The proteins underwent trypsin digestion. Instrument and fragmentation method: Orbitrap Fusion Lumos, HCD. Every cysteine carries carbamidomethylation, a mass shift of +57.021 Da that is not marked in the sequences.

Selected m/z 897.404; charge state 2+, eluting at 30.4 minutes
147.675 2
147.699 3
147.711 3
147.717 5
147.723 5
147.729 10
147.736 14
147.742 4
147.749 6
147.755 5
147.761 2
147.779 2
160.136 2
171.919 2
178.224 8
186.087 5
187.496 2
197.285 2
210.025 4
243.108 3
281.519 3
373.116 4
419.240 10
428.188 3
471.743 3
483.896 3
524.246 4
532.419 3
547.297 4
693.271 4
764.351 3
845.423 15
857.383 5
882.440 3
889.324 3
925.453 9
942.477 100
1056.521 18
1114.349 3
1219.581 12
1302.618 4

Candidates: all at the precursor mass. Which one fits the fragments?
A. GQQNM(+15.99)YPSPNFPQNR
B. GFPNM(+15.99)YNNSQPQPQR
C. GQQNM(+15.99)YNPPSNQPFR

C, that is, GQQNM(+15.99)YNPPSNQPFR.

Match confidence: 0.99
Explained peaks: 419.24 y_3, 547.30 y_4, 845.42 y_7, 942.48 y_8, 471.74 y_8++, 1056.52 y_9, 1219.58 y_10, 186.09 b_2, 428.19 b_4, 925.45 y_8-NH3, 1302.62 y_11-CH4SO, 243.11 int QN, 524.25 int PPSNQ